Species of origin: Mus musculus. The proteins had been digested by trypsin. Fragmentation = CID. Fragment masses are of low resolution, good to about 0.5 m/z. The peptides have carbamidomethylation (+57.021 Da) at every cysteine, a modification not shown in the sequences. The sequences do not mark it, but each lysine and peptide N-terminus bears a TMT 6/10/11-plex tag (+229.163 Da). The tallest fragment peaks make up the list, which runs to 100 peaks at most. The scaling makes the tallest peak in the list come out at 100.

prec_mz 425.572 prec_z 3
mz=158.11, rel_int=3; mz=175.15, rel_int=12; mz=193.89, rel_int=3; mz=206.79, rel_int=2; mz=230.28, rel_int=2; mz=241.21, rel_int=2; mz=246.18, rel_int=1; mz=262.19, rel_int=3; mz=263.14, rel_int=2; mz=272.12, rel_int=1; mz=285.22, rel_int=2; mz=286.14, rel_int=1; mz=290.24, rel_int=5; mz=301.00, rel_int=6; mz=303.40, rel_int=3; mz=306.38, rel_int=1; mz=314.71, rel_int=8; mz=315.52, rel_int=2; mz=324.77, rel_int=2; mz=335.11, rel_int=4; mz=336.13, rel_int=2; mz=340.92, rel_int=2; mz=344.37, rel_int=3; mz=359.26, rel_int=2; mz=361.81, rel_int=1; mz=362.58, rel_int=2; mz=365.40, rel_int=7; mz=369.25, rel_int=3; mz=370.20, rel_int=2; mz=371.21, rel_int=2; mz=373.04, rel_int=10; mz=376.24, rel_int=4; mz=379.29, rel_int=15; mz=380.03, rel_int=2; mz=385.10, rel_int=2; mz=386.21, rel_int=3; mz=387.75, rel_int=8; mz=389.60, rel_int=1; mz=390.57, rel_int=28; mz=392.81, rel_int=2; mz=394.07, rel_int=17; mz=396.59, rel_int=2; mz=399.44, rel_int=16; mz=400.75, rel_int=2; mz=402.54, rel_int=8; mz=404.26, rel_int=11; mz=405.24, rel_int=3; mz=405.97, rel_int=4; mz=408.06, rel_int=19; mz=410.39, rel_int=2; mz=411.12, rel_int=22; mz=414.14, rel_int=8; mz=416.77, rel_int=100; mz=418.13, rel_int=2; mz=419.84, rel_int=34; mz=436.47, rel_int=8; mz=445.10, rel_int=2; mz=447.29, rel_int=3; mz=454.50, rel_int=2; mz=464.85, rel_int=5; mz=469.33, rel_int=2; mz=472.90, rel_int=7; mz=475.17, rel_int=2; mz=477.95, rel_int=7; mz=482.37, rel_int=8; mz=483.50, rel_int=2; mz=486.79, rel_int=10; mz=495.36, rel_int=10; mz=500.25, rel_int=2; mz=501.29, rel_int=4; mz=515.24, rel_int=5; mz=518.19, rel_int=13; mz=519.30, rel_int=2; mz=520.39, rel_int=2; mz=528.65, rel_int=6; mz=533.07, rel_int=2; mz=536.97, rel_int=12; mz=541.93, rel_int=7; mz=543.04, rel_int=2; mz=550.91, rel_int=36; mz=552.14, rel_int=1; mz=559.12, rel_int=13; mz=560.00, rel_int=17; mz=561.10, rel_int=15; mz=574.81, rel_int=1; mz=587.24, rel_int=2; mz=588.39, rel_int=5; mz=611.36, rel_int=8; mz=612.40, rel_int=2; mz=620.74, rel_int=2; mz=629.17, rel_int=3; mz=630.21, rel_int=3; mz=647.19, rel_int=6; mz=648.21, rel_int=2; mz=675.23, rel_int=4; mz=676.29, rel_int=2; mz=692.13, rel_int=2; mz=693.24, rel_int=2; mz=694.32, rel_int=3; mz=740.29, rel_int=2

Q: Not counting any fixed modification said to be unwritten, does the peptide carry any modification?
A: Negative.

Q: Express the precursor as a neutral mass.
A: 1273.694 Da, i.e. (m/z − 1.00728) × 3.

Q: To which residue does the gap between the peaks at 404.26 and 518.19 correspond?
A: Gap 113.93: asparagine (N), residue mass 114.04.

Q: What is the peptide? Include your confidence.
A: RLEENTQR
Match probability: 0.99
Also possible: none

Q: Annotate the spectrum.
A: 175.15 -> y1, 314.71 -> b3++, 379.29 -> b4++, 404.26 -> y3, 405.24 -> y3 M+1, 419.84 -> prec-H2O+++, 436.47 -> b5++ or y7-H2O++, 482.37 -> b2-NH3, 483.50 -> b2-NH3 M+1, 486.79 -> b6++, 518.19 -> y4, 519.30 -> y4 M+1, 550.91 -> b7++, 647.19 -> y5, 648.21 -> y5 M+1

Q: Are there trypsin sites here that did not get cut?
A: 1 missed, following R1.